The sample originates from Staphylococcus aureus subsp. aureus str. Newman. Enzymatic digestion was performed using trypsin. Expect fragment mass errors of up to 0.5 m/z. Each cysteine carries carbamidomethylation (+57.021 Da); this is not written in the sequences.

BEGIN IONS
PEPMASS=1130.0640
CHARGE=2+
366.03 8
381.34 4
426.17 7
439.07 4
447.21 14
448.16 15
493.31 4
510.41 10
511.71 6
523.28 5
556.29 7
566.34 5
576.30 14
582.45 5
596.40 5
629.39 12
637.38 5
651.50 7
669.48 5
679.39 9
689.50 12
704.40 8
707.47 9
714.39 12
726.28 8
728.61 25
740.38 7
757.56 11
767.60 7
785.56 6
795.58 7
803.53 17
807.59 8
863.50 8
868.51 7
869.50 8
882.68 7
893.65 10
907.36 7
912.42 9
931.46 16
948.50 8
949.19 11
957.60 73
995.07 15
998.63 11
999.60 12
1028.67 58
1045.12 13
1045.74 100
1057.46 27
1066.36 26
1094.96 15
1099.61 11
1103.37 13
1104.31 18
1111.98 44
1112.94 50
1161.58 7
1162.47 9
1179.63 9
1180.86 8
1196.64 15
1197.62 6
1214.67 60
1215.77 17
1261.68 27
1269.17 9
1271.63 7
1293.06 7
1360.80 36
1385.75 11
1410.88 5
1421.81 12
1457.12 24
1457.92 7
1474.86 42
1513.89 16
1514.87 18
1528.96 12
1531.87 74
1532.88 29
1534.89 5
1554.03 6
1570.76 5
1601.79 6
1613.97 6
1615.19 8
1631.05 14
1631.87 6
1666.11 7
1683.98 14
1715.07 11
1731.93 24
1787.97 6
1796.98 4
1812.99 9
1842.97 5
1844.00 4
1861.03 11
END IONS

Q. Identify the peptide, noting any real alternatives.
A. GNVKETVGNVTDNKNLENEGK
Probability: 99%

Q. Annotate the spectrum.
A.
b4-H2O 381.34
y4 447.21
b5-H2O 510.41
y5 576.30
b6 629.39
y6 689.50
b7 728.61
a8 757.56
b8-H2O 767.60
b8 785.56
y7 803.53
b9-NH3 882.68
y18++ 995.07
b10 998.63
b19++ or y9-NH3 1028.67
y9 1045.74
b11 1099.61
b12-H2O 1196.64
b12 1214.67
b12 iso1 1215.77
y11 1261.68
y12 1360.80
y13 1474.86
y14-H2O 1513.89
y14-NH3 1514.87
y14 1531.87
y14 iso1 1532.88
b15 1570.76
y15-NH3 1613.97
y15 1631.05
y15 iso1 1631.87
b16-H2O 1666.11
b16 1683.98
y16 1731.93
b17 1812.99
y17-H2O 1842.97
y17 1861.03

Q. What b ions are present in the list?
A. b6, b7, b8, b10, b11, b12, b15, b16 and b17.

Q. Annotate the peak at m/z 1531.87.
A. m/z 1531.87: y14, the last 14 residues (GNVTDNKNLENEGK), charge 1+.

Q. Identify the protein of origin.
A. UPF0337 protein SAV0840 (SAV0840, Q99VG5), residues 12 to 32.